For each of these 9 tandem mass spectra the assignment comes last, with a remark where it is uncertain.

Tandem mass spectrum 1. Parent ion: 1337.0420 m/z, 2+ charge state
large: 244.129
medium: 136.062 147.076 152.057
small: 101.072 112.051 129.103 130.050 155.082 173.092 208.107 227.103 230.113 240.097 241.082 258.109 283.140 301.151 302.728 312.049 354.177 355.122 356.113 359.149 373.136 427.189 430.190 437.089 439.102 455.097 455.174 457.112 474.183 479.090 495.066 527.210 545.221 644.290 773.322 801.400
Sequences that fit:
- ATQEDVEMANNDT(ph)DQETKAEQPQ isolated at M+1 (0.60)
- ATQEDVEMANNDTDQET(ph)KAEQPQ isolated at M+1 (0.25)
The doubt is over which residue is modified.
Protein's organism: Neurospora crassa
Ion assignments for the leading candidate:
* 101.07 = imm Q
* 130.05 = y(1)-NH3
* 147.08 = y(1)
* 155.08 = b(2)-H2O
* 173.09 = b(2)
* 227.10 = y(2)-NH3
* 230.11 = TQ internal
* 240.10 = QE-H2O internal
* 244.13 = y(2)
* 258.11 = QE internal
* 283.14 = b(3)-H2O
* 301.15 = b(3)
* 354.18 = y(3)-H2O
* 355.12 = QED-H2O internal
* 373.14 = QED internal
* 430.19 = b(4)
* 474.18 = TQED internal
* 527.21 = b(5)-H2O
* 545.22 = b(5)
* 644.29 = b(6)
* 773.32 = b(7)
* 801.40 = y(7)

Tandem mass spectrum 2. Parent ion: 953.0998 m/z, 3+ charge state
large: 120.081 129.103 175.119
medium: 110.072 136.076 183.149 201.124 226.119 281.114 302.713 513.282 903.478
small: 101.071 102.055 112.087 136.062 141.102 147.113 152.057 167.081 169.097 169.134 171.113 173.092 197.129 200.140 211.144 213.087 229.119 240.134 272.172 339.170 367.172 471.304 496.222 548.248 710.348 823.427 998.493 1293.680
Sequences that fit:
- TAGHETLIAGMQDKPSTT(ph)PTTS(ph)PAKR isolated at M+1 (0.25)
- TAGHETLIAGMQDKPS(ph)TTPTTS(ph)PAKR isolated at M+1 (0.15)
- TAGHETLIAGMQDKPST(ph)TPTTS(ph)PAKR isolated at M+1 (0.10)
- TAGHETLIAGMQDKPSTTPT(ph)TS(ph)PAKR isolated at M+1 (0.05)
- another sequence or form (0.45)
The doubt is over which residue is modified.
Ion assignments for the leading candidate:
* 101.07 = imm Q
* 102.06 = imm E
* 110.07 = imm H
* 112.09 = imm R-NH3
* 173.09 = b(2)
* 175.12 = y(1)
* 367.17 = b(4)
* 471.30 = y(4)
* 710.35 = b(7)
* 823.43 = b(8)

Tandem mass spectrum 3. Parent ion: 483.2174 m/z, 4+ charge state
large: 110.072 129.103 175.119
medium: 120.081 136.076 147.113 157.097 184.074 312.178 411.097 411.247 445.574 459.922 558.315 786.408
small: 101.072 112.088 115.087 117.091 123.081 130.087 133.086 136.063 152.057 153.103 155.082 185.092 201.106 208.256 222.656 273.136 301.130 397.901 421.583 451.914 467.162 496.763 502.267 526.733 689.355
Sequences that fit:
- SPS(ph)DTFHYKPMFVHR isolated at M+1 (0.30)
- SPSDTFHY(ph)KPMFVHR isolated at M+1 (0.25)
- SPSDT(ph)FHYKPMFVHR isolated at M+1 (0.20)
- S(ph)PSDTFHYKPMFVHR isolated at M+1 (0.20)
The doubt is over which residue is modified.
Protein's organism: Neurospora crassa
Ion assignments for the leading candidate:
* 110.07 = imm H
* 112.09 = imm R-NH3
* 120.08 = imm F
* 136.08 = imm Y
* 157.10 = a(2)
* 175.12 = y(1)
* 185.09 = b(2)
* 273.14 = HY-CO internal
* 301.13 = HY internal
* 312.18 = y(2)
* 411.25 = y(3)
* 558.32 = y(4)
* 689.36 = y(5)
* 786.41 = y(6)

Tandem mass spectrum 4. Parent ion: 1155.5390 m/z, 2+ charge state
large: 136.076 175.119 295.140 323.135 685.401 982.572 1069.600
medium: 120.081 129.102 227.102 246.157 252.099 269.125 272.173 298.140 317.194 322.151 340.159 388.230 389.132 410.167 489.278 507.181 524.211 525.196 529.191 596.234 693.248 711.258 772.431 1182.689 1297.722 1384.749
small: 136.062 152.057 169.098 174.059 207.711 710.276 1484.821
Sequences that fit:
- QAS(ph)ASDADVSDISPLSPVTAAAR isolated at M+1 (0.60)
- QASAS(ph)DADVSDISPLSPVTAAAR isolated at M+1 (0.35)
The doubt is over which residue is modified.
Protein's organism: Neurospora crassa
Ion assignments for the leading candidate:
* 175.12 = y(1)
* 246.16 = y(2)
* 269.13 = b(3)-H3PO4
* 317.19 = y(3)
* 340.16 = b(4)-H3PO4
* 388.23 = y(4)
* 389.13 = SDAD internal
* 489.28 = y(5)
* 685.40 = y(7)
* 772.43 = y(8)
* 982.57 = y(10)
* 1069.60 = y(11)
* 1182.69 = y(12)
* 1297.72 = y(13)
* 1384.75 = y(14)

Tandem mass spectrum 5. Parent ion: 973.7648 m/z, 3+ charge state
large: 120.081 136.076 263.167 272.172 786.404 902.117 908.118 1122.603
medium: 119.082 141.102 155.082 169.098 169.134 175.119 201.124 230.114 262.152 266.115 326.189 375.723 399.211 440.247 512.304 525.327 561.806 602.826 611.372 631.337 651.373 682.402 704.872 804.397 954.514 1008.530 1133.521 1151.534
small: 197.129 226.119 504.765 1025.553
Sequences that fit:
- ELS(ph)PERGDAVDYFGPVEEVGS(ph)PRPR isolated at M+1 (0.90)
Calculated mass: 2917.2685 Da
Bond coverage: 3 of 24
Protein's organism: Neurospora crassa
Ion assignments:
* 120.08 = imm F
* 136.08 = imm Y
* 155.08 = GP internal
* 169.13 = PV-CO internal
* 175.12 = y(1)
* 197.13 = PV internal
* 263.17 = y(4) 2+
* 272.17 = y(2)
* 326.19 = y(6)-H3PO4 2+
* 375.72 = y(7)-H3PO4 2+
* 440.25 = y(8)-H3PO4 2+
* 504.77 = y(9)-H3PO4 2+
* 525.33 = y(4)
* 602.83 = y(11)-H3PO4 2+
* 631.34 = y(12)-H3PO4 2+
* 651.37 = y(6)-H3PO4
* 704.87 = y(13)-H3PO4 2+
* 786.40 = y(14)-H3PO4 2+
* 1008.53 = y(9)-H3PO4
* 1133.52 = y(20)-NH3 2+
* 1151.53 = b(11)-H3PO4

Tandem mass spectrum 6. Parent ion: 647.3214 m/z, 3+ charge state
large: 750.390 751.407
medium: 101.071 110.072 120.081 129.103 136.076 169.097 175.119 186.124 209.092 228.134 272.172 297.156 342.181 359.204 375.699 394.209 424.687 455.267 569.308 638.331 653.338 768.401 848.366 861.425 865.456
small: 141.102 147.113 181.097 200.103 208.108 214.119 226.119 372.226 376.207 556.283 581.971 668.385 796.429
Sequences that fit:
- PAQPPFLNVQPPQS(ph)PSR (0.99)
Calculated mass: 1938.9353 Da
Error: +3.6 ppm
Bond coverage: 9 of 16
Protein's organism: Neurospora crassa
Ion assignments:
* 101.07 = imm Q
* 120.08 = imm F
* 141.10 = a(2)
* 169.10 = b(2)
* 175.12 = y(1)
* 186.12 = NV-CO internal
* 200.10 = AQ internal
* 214.12 = NV internal
* 226.12 = QP internal
* 228.13 = LN internal
* 297.16 = b(3)
* 342.18 = y(3)-NH3
* 359.20 = y(3)
* 375.70 = y(7)-H3PO4 2+
* 394.21 = b(4)
* 424.69 = y(7) 2+
* 455.27 = PPFL internal
* 556.28 = y(5)-H3PO4
* 569.31 = PPFLN internal
* 638.33 = b(6)
* 653.34 = y(6)-H3PO4
* 750.39 = y(7)-H3PO4
* 751.41 = b(7)
* 848.37 = y(7)
* 865.46 = b(8)

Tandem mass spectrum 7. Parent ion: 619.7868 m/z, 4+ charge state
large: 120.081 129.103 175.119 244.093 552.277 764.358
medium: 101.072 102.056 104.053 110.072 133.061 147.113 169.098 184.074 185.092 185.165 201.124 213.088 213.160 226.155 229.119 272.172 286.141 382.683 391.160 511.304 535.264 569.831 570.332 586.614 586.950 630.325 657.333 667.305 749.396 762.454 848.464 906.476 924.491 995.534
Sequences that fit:
- RASTIQS(ph)PVKDTSEMPDTFER isolated at M+1 (0.25)
- RAS(ph)TIQSPVKDTSEMPDTFER isolated at M+1 (0.20)
- RAST(ph)IQSPVKDTSEMPDTFER isolated at M+1 (0.10)
- another sequence or form (0.45)
The doubt is over which residue is modified.
Ion assignments for the leading candidate:
* 101.07 = imm Q
* 102.06 = imm E
* 104.05 = imm M
* 120.08 = imm F
* 175.12 = y(1)
* 382.68 = y(6) 2+
* 511.30 = b(5)-H2O
* 552.28 = y(4)
* 667.31 = y(5)
* 764.36 = y(6)

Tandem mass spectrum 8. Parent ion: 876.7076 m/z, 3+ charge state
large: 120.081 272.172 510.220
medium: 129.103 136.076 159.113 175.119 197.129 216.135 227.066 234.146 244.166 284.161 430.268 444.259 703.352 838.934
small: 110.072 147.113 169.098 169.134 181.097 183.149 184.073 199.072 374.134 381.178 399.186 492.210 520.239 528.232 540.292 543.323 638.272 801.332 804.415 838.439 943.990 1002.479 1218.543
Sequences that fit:
- SKT(ph)PTLDNNLFGDDDIYNAT(ph)PR isolated at M+1 (0.65)
- SKTPT(ph)LDNNLFGDDDIYNAT(ph)PR isolated at M+1 (0.15)
- S(ph)KTPTLDNNLFGDDDIYNAT(ph)PR isolated at M+1 (0.05)
- another sequence or form (0.15)
The doubt is over which residue is modified.
Protein's organism: Neurospora crassa
Ion assignments for the leading candidate:
* 120.08 = imm F
* 136.08 = imm Y
* 175.12 = y(1)
* 216.14 = b(2)
* 272.17 = y(2)
* 540.29 = y(5)-H3PO4
* 638.27 = y(5)
* 703.35 = y(6)-H3PO4
* 801.33 = y(6)
* 1218.54 = y(11)-H3PO4

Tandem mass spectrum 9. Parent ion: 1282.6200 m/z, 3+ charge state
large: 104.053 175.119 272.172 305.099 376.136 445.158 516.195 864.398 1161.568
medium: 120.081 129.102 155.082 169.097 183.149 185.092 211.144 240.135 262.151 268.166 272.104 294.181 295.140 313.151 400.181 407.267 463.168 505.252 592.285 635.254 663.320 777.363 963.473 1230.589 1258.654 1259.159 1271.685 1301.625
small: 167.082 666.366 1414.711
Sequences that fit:
- GPLFGPSGINTSNNGAFSPSQSTLLAS(ph)PTVSNASGWSR isolated at M+2 (0.90)
Calculated mass: 3842.7901 Da
Bond coverage: 11 of 37
Protein's organism: Neurospora crassa
Ion assignments:
* 120.08 = imm F
* 155.08 = b(2)
* 175.12 = y(1)
* 262.15 = y(2)
* 268.17 = b(3)
* 295.14 = PSQ-H2O internal
* 313.15 = PSQ internal
* 400.18 = SPSQ internal
* 505.25 = y(4)
* 592.29 = y(5)
* 663.32 = y(6)
* 777.36 = y(7)
* 864.40 = y(8)
* 963.47 = y(9)
* 1161.57 = y(11)
* 1230.59 = y(12)-H3PO4
* 1414.71 = y(14)-H3PO4

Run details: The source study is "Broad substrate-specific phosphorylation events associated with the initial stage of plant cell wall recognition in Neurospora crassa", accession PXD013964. The sample under study is from Neurospora crassa. The protease here was trypsin. Instrument of acquisition: Q Exactive.